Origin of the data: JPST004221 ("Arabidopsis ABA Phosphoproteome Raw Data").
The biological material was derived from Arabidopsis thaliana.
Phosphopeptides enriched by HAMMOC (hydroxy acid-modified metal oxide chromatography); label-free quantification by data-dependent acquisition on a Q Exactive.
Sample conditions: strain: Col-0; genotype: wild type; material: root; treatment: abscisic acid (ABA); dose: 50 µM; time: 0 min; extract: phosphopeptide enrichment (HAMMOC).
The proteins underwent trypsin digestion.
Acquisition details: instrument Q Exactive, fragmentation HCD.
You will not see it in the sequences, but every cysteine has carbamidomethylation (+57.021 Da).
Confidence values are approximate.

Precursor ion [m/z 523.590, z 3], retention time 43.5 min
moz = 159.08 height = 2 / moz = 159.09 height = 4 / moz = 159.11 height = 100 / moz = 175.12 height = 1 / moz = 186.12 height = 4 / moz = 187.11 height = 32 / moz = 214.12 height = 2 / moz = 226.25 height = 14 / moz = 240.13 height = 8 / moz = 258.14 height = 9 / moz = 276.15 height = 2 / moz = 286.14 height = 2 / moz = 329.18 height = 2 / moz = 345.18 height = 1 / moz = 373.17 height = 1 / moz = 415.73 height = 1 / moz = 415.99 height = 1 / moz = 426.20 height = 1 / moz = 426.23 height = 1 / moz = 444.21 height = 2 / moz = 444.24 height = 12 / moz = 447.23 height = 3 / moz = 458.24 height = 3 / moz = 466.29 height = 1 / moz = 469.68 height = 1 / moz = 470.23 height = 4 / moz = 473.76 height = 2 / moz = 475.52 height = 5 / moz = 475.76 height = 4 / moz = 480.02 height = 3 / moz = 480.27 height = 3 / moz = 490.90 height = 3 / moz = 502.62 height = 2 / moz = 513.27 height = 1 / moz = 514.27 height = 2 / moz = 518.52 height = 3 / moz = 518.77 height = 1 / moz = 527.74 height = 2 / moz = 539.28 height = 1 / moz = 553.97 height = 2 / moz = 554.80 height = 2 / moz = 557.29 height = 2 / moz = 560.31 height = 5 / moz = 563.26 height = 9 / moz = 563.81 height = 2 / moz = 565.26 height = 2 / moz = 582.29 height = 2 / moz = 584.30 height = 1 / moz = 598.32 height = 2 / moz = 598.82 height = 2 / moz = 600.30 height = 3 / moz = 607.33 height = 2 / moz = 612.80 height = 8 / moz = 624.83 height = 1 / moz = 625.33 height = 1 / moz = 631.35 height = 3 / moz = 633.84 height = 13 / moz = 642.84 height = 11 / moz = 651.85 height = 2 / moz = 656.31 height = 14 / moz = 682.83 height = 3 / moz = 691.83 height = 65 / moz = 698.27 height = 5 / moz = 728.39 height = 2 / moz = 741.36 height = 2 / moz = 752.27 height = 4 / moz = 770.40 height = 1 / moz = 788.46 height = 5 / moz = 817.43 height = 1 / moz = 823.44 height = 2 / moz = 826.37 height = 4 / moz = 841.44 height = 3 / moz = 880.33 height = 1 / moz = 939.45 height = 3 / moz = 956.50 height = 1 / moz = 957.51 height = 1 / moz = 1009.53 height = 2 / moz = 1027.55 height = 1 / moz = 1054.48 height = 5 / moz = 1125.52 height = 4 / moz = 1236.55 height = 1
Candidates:
* SVASVADLKSS(ph)PAEK (0.85)
* SVASVADLKS(ph)SPAEK (0.10)
Modifications: phosphorylation on S11
Chemical formula: C63H110N17O27P
Bond coverage: 11 of 14
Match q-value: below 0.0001
Neutral mass: 1567.748 Da
Stretches of unproven order: S10-S11, P12-A13, E14-K15
Peak assignments for the first candidate:
276.15 → y2
698.27 → y6
826.37 → y7
939.45 → y8
470.23 → y8++
1054.48 → y9
527.74 → y9++
612.80 → y11++
656.31 → y12++
691.83 → y13++
741.36 → y14++
187.11 → b2
258.14 → b3
345.18 → b4
444.24 → b5
1125.52 → b11
563.26 → b11++
329.18 → y3-H2O
513.27 → y5-H3PO4
600.30 → y6-H3PO4
728.39 → y7-H3PO4
956.50 → y9-H3PO4
563.81 → y11-H3PO4++
607.33 → y12-H3PO4++
642.84 → y13-H3PO4++
682.83 → y13-H2O++
240.13 → b3-H2O
426.23 → b5-H2O
1027.55 → b11-H3PO4
514.27 → b11-H3PO4++
598.32 → b13-H3PO4++
159.11 → a2
159.08 → AS internal
286.14 → VAD internal
373.17 → SVAD internal
598.82 → b13-H3PO4++ M+1
957.51 → y9-H3PO4 M+1